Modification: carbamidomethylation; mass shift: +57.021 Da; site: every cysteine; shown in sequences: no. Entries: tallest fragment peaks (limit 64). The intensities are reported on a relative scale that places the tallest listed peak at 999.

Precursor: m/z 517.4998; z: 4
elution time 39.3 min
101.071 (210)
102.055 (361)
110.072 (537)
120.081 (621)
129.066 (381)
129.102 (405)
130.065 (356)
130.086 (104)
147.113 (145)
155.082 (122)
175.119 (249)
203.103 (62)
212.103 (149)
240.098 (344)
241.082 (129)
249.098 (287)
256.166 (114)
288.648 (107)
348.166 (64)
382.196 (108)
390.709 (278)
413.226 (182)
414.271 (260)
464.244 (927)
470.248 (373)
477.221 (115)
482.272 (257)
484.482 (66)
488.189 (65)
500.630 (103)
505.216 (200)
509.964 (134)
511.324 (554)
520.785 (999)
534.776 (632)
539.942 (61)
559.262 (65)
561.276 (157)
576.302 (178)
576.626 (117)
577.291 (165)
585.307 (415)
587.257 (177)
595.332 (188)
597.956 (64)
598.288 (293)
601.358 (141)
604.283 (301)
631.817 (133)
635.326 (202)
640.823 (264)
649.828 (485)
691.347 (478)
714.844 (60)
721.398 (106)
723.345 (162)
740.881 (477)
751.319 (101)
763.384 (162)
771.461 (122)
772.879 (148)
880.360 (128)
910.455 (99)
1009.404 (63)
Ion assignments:
175.12 y1
390.71 y6^2
464.24 y7^2
520.79 y8^2
585.31 y9^2
649.83 y10^2
723.35 y11^2
772.88 y12^2
561.28 y13^3
635.33 y5-17
763.38 y6-17
382.20 y6-17^2
910.46 y7-17
576.30 y9-18^2
640.82 y10-18^2
691.35 y11-64^2
740.88 y12-64^2
240.10 b2-18
241.08 b2-17
505.22 b4-18
604.28 b5-18
751.32 b6-18
880.36 b7-18
1009.40 b8-18
102.06 a1
101.07 imm(Q)
110.07 imm(H)
120.08 imm(F)
Candidates:
1. EQQHVM(ox)EELFQSSFRR	firm
Formula: C88H135N27O29S
Intensity explained: 57%
Protein: DNA-dependent protein kinase catalytic subunit (PRKDC, P78527)
Position in protein: 1769-1784
Neutral mass: 2065.970 Da
Order not shown by the fragments: E1-Q3, Q11-R15

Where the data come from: The sample under study is from Homo sapiens. Sample details: strain: HEK293; material: cells; fraction: 10. The peptides result from digestion with trypsin. Spectra were acquired by HCD fragmentation.